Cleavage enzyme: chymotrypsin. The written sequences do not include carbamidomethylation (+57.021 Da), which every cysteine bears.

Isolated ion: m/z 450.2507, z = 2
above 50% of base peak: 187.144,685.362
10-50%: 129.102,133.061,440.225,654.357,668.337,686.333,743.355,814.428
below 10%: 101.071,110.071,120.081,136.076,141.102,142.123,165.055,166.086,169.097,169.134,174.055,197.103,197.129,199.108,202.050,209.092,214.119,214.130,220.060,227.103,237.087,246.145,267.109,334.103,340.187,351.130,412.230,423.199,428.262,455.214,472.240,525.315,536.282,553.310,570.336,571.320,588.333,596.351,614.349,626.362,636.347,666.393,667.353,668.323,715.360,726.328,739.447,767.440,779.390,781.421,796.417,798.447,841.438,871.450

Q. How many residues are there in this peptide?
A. 8 residues.

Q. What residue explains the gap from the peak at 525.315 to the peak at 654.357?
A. The spacing comes out at 129.042. That corresponds to glutamate (E), residue mass 129.043.

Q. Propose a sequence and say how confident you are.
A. TIGRPELN
Reliability: very strong, 99%

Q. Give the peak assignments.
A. 133.06 is y1, 246.15 is y2, 472.24 is y4, 685.36 is y6, 798.45 is y7, 428.26 is b4, 525.32 is b5, 654.36 is b6, 767.44 is b7, 455.21 is y4-NH3, 667.35 is y6-H2O, 668.34 is y6-NH3, 781.42 is y7-NH3, 197.13 is b2-H2O, 636.35 is b6-H2O, 187.14 is a2, 626.36 is a6, 739.45 is a7, 199.11 is int(PE-CO), 209.09 is int(PE-H2O), 214.13 is int(GR), 227.10 is int(PE), 340.19 is int(PEL), 440.23 is int(GRPE)